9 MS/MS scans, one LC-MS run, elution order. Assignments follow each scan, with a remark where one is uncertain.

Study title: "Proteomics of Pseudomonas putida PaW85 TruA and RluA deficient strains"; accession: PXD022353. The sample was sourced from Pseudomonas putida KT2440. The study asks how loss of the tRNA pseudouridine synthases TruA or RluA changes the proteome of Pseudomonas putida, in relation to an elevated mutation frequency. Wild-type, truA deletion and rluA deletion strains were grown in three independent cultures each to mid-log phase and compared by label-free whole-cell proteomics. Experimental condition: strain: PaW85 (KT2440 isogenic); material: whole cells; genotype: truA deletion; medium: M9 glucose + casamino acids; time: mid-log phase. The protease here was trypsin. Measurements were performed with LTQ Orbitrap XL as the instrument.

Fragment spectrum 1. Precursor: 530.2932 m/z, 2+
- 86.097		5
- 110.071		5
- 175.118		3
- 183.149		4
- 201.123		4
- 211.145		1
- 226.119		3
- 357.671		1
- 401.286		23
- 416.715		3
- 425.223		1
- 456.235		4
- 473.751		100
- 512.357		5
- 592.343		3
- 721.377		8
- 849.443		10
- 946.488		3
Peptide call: IPQETSKTR (99%)
Modified residues: none; Calculated monoisotopic mass: 1058.5720 Da; Neutral mass: 1058.572 Da; Residues the ladder does not order: T5-T8
Assigned peaks:
- 86.097		5 = imm. L/I
- 110.071		5 = ?
- 175.118		3 = y1
- 183.149		4 = a2
- 201.123		4 = ?
- 211.145		1 = b2
- 226.119		3 = int. PQ
- 357.671		1 = ?
- 401.286		23 = ?
- 416.715		3 = y7-17^2+
- 425.223		1 = y7^2+
- 456.235		4 = ?
- 473.751		100 = y8^2+
- 512.357		5 = ?
- 592.343		3 = y5
- 721.377		8 = y6
- 849.443		10 = y7
- 946.488		3 = y8

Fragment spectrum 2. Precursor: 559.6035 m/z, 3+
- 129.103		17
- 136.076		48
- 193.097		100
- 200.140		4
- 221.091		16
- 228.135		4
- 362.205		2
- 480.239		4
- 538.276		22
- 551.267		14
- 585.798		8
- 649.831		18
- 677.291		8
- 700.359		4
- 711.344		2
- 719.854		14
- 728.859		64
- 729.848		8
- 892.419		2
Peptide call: GYGTGAGEAKNTAHNTK (90%)
Modified residues: none; Calculated monoisotopic mass: 1675.7914 Da; Neutral mass: 1675.789 Da; Residues the ladder does not order: G1-Y2, G5-A6, G7-K10, N11-H14, N15-K17
Assigned peaks:
- 129.103		17 = y1-18
- 136.076		48 = imm. Y
- 193.097		100 = a2
- 200.140		4 = int. AK
- 221.091		16 = b2
- 228.135		4 = ?
- 362.205		2 = y3
- 480.239		4 = ?
- 538.276		22 = ?
- 551.267		14 = ?
- 585.798		8 = y11^2+
- 649.831		18 = y13^2+
- 677.291		8 = ?
- 700.359		4 = y14^2+
- 711.344		2 = ?
- 719.854		14 = y15-18^2+
- 728.859		64 = y15^2+
- 729.848		8 = ?
- 892.419		2 = b10

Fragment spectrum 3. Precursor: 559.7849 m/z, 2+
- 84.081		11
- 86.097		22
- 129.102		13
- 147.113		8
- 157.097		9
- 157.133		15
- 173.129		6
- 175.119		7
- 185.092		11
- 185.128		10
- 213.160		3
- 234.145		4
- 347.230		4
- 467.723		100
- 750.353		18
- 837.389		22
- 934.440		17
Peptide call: LAPSSQQTMR (90%)
Modified residues: none; Calculated monoisotopic mass: 1117.5550 Da; Neutral mass: 1117.555 Da; Residues the ladder does not order: L1-A2, S5-M9
Assigned peaks:
- 84.081		11 = ?
- 86.097		22 = imm. L/I
- 129.102		13 = ?
- 147.113		8 = ?
- 157.097		9 = int. PS-28
- 157.133		15 = a2
- 173.129		6 = ?
- 175.119		7 = y1
- 185.092		11 = int. PS
- 185.128		10 = b2
- 213.160		3 = ?
- 234.145		4 = ?
- 347.230		4 = ?
- 467.723		100 = y8^2+
- 750.353		18 = y6
- 837.389		22 = y7
- 934.440		17 = y8

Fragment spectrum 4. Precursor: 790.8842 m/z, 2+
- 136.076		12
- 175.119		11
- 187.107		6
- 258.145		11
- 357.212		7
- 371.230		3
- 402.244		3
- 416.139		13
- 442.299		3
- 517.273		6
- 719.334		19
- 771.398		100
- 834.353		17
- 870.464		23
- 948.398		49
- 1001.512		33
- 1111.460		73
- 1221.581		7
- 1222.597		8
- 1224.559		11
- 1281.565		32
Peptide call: VSLGLYNDSDDVQR (99%)
Modified residues: none; Calculated monoisotopic mass: 1579.7478 Da; Neutral mass: 1579.754 Da; Residues the ladder does not order: V1-S2, S9-D10, V12-Q13
Assigned peaks:
- 136.076		12 = imm. Y
- 175.119		11 = y1
- 187.107		6 = b2
- 258.145		11 = int. SLG
- 357.212		7 = b4
- 371.230		3 = int. SLGL
- 402.244		3 = y3
- 416.139		13 = ?
- 442.299		3 = ?
- 517.273		6 = y4
- 719.334		19 = y6
- 771.398		100 = ?
- 834.353		17 = y7
- 870.464		23 = ?
- 948.398		49 = y8
- 1001.512		33 = ?
- 1111.460		73 = y9
- 1221.581		7 = ?
- 1222.597		8 = ?
- 1224.559		11 = y10
- 1281.565		32 = y11
Apparently also in the isolation window: DDQGYMVPAEEVAR, charge 2, m/z 790.35; its peaks: 416.139 is b4, 771.398 is y7, 870.464 is y8, 1221.581 is y11

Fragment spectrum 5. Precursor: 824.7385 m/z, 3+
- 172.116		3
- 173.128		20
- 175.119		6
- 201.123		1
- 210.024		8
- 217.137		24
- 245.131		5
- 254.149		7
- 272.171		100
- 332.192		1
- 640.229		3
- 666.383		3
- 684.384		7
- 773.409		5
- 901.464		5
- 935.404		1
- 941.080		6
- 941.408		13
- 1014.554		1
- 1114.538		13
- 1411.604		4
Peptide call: MLTGQLYHAGC[Carbamidomethyl]PELQAEQIANK (60%)
Neutral mass: 2471.194 Da
Assigned peaks:
- 172.116		3 = ?
- 173.128		20 = ?
- 175.119		6 = ?
- 201.123		1 = ?
- 210.024		8 = ?
- 217.137		24 = a2
- 245.131		5 = b2
- 254.149		7 = ?
- 272.171		100 = ?
- 332.192		1 = y3
- 640.229		3 = ?
- 666.383		3 = ?
- 684.384		7 = ?
- 773.409		5 = y7
- 901.464		5 = y8
- 935.404		1 = ?
- 941.080		6 = ?
- 941.408		13 = ?
- 1014.554		1 = y9
- 1114.538		13 = y20^2+
- 1411.604		4 = ?

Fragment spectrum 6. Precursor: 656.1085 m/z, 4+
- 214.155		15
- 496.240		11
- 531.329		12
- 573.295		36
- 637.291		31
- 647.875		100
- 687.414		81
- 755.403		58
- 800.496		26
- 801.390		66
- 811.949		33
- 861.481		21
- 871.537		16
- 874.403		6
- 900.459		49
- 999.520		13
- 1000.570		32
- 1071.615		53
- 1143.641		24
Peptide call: RSLDTPMVVLGTAHPVKFPEAVEK (90%)
Modified residues: none; Calculated monoisotopic mass: 2620.4047 Da; Neutral mass: 2620.405 Da; Residues the ladder does not order: R1-T5, P6-M7, G11-H14, P15-K24
Assigned peaks:
- 214.155		15 = ?
- 496.240		11 = ?
- 531.329		12 = ?
- 573.295		36 = b5
- 637.291		31 = ?
- 647.875		100 = ?
- 687.414		81 = ?
- 755.403		58 = y14^2+
- 800.496		26 = ?
- 801.390		66 = b7
- 811.949		33 = y15^2+
- 861.481		21 = y16^2+
- 871.537		16 = ?
- 874.403		6 = ?
- 900.459		49 = b8
- 999.520		13 = b9
- 1000.570		32 = ?
- 1071.615		53 = ?
- 1143.641		24 = y10

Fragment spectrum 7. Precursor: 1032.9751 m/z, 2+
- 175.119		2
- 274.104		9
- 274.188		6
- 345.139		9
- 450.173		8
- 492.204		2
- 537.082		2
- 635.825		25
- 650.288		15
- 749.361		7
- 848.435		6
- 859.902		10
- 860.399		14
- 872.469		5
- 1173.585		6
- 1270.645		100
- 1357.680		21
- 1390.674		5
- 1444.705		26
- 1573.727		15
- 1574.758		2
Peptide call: ASDAFESSPPDIVVTVC[Carbamidomethyl]DR (90%)
Modified residues: carbamidomethylation on C17; Calculated monoisotopic mass: 2063.9470 Da; Neutral mass: 2063.936 Da; Residues the ladder does not order: A1-D3, P10-I12, T15-V16, C17-D18
Assigned peaks:
- 175.119		2 = y1
- 274.104		9 = b3
- 274.188		6 = ?
- 345.139		9 = b4
- 450.173		8 = y3
- 492.204		2 = b5
- 537.082		2 = ?
- 635.825		25 = y11^2+
- 650.288		15 = y5
- 749.361		7 = y6
- 848.435		6 = y7
- 859.902		10 = ?
- 860.399		14 = ?
- 872.469		5 = ?
- 1173.585		6 = y10
- 1270.645		100 = y11
- 1357.680		21 = y12
- 1390.674		5 = ?
- 1444.705		26 = y13
- 1573.727		15 = y14
- 1574.758		2 = ?

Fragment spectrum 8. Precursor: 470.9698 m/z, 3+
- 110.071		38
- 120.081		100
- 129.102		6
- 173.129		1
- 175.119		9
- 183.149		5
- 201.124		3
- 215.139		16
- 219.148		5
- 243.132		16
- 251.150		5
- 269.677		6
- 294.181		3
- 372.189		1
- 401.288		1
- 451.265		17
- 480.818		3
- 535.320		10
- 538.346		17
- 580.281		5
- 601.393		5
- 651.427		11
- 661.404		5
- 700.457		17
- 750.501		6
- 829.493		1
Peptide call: HSLLPIVLHLLR (98%)
Modified residues: none; Calculated monoisotopic mass: 1409.8871 Da; Neutral mass: 1409.888 Da; Residues the ladder does not order: H1-L4, P5-I6
Assigned peaks:
- 110.071		38 = imm. H
- 120.081		100 = ?
- 129.102		6 = ?
- 173.129		1 = ?
- 175.119		9 = y1
- 183.149		5 = ?
- 201.124		3 = ?
- 215.139		16 = ?
- 219.148		5 = ?
- 243.132		16 = ?
- 251.150		5 = ?
- 269.677		6 = y4^2+
- 294.181		3 = ?
- 372.189		1 = ?
- 401.288		1 = y3
- 451.265		17 = b4
- 480.818		3 = y8^2+
- 535.320		10 = ?
- 538.346		17 = y4
- 580.281		5 = ?
- 601.393		5 = ?
- 651.427		11 = y5
- 661.404		5 = b6
- 700.457		17 = ?
- 750.501		6 = y6
- 829.493		1 = ?

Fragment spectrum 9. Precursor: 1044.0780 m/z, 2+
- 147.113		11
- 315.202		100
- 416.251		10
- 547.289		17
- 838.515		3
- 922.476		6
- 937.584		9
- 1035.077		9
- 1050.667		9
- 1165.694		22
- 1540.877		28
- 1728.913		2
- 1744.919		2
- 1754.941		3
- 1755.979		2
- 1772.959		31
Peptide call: LRDIGGLIVIDFIDMTPAK (90%)
Modified residues: none; Calculated monoisotopic mass: 2086.1496 Da; Neutral mass: 2086.141 Da; Residues the ladder does not order: L1-I8, F12-D14, P17-A18
Assigned peaks:
- 147.113		11 = y1
- 315.202		100 = y3
- 416.251		10 = y4
- 547.289		17 = y5
- 838.515		3 = b8
- 922.476		6 = y8
- 937.584		9 = b9
- 1035.077		9 = precursor-18^2+
- 1050.667		9 = b10
- 1165.694		22 = b11
- 1540.877		28 = b14
- 1728.913		2 = ?
- 1744.919		2 = ?
- 1754.941		3 = b16-18
- 1755.979		2 = ?
- 1772.959		31 = b16